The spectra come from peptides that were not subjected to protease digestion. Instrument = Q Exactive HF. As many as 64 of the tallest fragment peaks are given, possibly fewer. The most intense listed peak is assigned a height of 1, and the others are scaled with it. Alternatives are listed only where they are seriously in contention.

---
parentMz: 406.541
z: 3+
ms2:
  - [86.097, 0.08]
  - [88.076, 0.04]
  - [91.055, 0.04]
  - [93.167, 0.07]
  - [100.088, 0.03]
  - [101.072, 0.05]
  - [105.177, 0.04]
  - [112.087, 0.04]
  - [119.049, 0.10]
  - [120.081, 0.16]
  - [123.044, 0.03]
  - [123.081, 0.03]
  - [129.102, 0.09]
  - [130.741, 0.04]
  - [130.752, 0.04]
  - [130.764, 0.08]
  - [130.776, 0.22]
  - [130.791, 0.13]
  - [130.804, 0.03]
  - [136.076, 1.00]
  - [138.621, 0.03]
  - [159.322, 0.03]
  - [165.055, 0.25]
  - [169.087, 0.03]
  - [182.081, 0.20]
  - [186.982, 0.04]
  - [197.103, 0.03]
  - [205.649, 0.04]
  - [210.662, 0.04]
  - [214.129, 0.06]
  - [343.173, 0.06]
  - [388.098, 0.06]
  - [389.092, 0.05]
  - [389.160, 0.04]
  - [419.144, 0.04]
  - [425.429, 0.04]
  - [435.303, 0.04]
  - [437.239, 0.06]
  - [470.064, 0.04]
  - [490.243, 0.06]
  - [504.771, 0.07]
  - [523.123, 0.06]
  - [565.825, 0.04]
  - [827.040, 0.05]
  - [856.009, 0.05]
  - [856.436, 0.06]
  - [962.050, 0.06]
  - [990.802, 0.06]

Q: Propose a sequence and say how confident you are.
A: GREFVRQYY (secure)

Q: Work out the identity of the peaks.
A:
- 101.072: Imm-Q
- 112.087: Imm-R-NH3
- 120.081: Imm-F
- 136.076: Imm-Y
- 182.081: y1+
- 197.103: b2-NH3+
- 214.129: b2+
- 343.173: b3+
- 437.239: b7++
- 490.243: b4+
- 856.436: b7-NH3+

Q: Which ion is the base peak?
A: The identity of the m/z 136.076 peak is Imm-Y: the immonium ion of tyrosine.

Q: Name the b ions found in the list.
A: b2, b3, b4 and b7.